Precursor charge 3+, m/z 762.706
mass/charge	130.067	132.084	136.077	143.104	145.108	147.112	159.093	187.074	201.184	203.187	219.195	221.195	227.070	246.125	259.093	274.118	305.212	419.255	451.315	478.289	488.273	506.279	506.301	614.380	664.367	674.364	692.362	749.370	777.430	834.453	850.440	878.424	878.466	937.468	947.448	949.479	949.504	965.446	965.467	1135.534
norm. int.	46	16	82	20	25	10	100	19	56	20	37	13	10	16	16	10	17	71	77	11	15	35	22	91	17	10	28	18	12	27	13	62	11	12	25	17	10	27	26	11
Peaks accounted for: 451.315 is y1, 614.380 is y2, 777.430 is y3, 834.453 is y4, 949.504 is y5, 1135.534 is y7, 419.255 is b1, 506.279 is b2, 692.362 is b3, 749.370 is b4, 878.424 is b5, 965.467 is b6, 488.273 is b2-H2O, 674.364 is b3-H2O, 947.448 is b6-H2O, 478.289 is a2, 664.367 is a3, 274.118 is SW internal, 136.077 is immonium Y, 159.093 is immonium W, 305.212 is tag ion
Sequence: [iTRAQ8plex]-NSWGESWGEDGYYK[iTRAQ8plex]
How sure: high
Could also be: nothing close
PTMs: an iTRAQ 8-plex tag on the N-terminus and an iTRAQ 8-plex tag on K14; Chemical formula: C90[13C]14H144N24[15N]2O32; Calculated monoisotopic mass: 2285.0850 Da; Backbone bonds with an ion: 12 of 13; Precursor neutral mass: 2285.096 Da

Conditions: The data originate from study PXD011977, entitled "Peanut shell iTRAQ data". The analysed material came from Arachis hypogaea. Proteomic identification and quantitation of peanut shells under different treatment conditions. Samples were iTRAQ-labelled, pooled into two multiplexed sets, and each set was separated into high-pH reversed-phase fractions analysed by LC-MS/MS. The digesting enzyme was trypsin. The mass spectrometer used for acquisition was TripleTOF 5600.